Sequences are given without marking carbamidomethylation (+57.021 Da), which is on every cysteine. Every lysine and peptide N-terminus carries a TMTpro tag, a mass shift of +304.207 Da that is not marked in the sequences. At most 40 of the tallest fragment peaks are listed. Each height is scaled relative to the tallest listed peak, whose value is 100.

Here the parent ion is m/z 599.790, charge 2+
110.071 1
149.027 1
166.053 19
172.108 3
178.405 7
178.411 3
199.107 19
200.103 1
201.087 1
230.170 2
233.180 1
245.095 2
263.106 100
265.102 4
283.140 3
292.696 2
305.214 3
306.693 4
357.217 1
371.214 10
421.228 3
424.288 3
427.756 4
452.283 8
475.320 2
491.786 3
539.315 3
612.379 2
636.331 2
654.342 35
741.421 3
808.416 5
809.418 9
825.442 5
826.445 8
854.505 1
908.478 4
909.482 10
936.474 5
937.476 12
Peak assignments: y1 +M[Oxidation] 166.053 | y2 +P 263.106 | b1 +F 452.283 | b2 +S 539.315 | b3 +D 654.342 | b5 +PG 808.416 | b6 +Q 936.474 | y2-CH4SO 199.107 | y2-H2O 245.095 | b3-H2O 636.331 | a1 424.288 | a6 908.478 | PGQ internal 283.140 | tag ion 305.214
Best candidate: FSDPGQPM[Oxidation]
Match confidence: very strong, 99%
Next best: nothing close
Mods: oxidation on M8; Monoisotopic mass: 1197.5661 Da; Explained intensity: 67%; Bond coverage: 6 of 7; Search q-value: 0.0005; From protein: Nucleosome assembly protein 1-like 4 (NAP1L4, Q99733); Position in protein: 195-202; Organism: Homo sapiens; Peptide ends: one end was not made by the enzyme; Order not shown by the fragments: P4-G5

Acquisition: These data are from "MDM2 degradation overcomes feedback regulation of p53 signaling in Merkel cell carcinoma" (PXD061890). Sampled organism(s): Homo sapiens. The digesting enzyme was trypsin. MS/MS on Orbitrap Fusion Lumos, fragmentation by HCD.